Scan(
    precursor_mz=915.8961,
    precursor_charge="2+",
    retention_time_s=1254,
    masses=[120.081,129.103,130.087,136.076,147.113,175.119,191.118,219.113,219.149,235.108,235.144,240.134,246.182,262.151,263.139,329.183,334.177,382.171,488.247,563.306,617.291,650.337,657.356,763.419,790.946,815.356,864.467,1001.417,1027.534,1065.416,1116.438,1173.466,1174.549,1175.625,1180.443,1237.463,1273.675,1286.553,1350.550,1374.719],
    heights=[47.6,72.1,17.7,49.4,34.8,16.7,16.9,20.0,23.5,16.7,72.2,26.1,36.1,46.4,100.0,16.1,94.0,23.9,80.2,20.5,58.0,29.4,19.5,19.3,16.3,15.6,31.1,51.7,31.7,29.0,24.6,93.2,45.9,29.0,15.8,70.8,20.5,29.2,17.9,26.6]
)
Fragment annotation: 120.08: immonium F, 136.08: immonium Y, 175.12: y(1), 191.12: int. AF-CO, 219.11: int. AF, 235.11: int. YA, 235.14: a(2), 262.15: y(2), 263.14: b(2), 334.18: b(3), 488.25: y(4), 617.29: y(5), 815.36: y(7)-CH4SO, 1001.42: y(9)-CH4SO, 1065.42: y(9), 1116.44: y(10)-CH4SO, 1173.47: y(11)-CH4SO, 1180.44: y(10), 1237.46: y(11), 1286.55: y(12)-CH4SO, 1350.55: y(12)
Call: VYAFLGDGEM[+15.9949]DEPESR - 0.99
Mods: oxidation on M10; Theoretical neutral mass: 1829.7778 Da; Share of listed intensity explained: 64%; Bonds covered: 10 of 15; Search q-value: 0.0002; From protein: Pyruvate dehydrogenase E1 component (VC_2414, Q9KPF4); Protein positions: 223-238; Organism: Vibrio cholerae; Precursor neutral mass: 1829.778 Da
Apparently also in the isolation window: KEAQTVFYTLSSTEVK (2+, m/z 915.98): 147.11: y(1), 246.18: y(2), 329.18: b(3), 563.31: y(5), 650.34: y(6), 657.36: b(6), 763.42: y(7), 864.47: y(8), 1027.53: y(9), 1273.68: y(11), 1374.72: y(12)

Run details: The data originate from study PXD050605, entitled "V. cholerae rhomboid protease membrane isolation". The sample under study is from Vibrio cholerae O1 biovar El Tor str. N16961. Experimental condition: strain: N16961; material: membrane fraction; fraction: gel band 10. Digestion of the proteins employed trypsin. Measured on Orbitrap Fusion Lumos.